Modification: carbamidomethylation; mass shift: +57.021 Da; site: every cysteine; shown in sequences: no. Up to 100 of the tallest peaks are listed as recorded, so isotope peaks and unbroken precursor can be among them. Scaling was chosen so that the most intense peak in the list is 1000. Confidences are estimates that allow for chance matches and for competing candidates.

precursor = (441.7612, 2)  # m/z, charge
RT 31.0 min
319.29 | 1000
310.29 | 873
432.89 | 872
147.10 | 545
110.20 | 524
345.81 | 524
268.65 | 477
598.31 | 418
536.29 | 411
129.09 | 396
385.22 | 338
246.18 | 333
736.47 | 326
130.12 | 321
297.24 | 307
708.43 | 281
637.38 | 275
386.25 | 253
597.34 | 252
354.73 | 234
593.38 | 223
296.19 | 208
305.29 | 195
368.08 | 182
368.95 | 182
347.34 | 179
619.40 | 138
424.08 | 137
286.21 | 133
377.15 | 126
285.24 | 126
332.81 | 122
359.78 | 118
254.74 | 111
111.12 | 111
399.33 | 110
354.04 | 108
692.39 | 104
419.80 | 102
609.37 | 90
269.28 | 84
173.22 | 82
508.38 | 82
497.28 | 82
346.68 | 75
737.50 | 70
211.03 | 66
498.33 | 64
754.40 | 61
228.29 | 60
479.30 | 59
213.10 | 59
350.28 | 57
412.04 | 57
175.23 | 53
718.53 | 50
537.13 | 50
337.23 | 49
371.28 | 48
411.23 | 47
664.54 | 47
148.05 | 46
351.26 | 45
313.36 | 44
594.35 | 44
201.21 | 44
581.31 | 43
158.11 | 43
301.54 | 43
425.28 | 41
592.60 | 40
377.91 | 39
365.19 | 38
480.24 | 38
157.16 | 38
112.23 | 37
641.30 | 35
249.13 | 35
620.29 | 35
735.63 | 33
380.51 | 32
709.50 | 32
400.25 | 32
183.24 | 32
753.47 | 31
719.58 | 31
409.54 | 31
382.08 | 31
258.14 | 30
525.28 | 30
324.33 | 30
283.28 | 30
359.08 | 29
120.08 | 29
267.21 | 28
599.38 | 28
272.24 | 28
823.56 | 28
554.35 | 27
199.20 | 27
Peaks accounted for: [(147.10, "y1 +K"), (246.18, "y2 +V"), (347.34, "y3 +T"), (597.34, "y5 +LH"), (286.21, "b2 +RE"), (399.33, "b3 +L"), (536.29, "b4 +H"), (268.65, "b4(2+)"), (637.38, "b5 +T"), (319.29, "b5(2+)"), (736.47, "b6 +V"), (619.40, "b5-18"), (129.09, "a1"), (258.14, "a2"), (371.28, "a3"), (609.37, "a5"), (708.43, "y6-18 or a6"), (432.89, "precursor-18(2+)"), (110.20, "imm H"), (400.25, "b3 isotope"), (537.13, "b4 isotope"), (737.50, "b6 isotope")]
Peptide call: RELHTVK
Estimated confidence: 0.90
Modified residues: none
Elemental formula: C38H67N13O11
Monoisotopic mass: 881.5083 Da
Intensity explained: 46%
Backbone bonds with an ion: 5 of 6
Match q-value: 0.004
Measured neutral mass: 881.508 Da
Stretches of unproven order: R1-E2

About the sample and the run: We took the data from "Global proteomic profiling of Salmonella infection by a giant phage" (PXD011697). Recorded for this sample: organism: Salmonella enterica serovar Typhimurium; material: cells; medium: M9CA medium with glucose. The protease used was trypsin. Measurements were performed with Orbitrap Fusion Lumos as the instrument. Fragment tolerance: 0.5 m/z.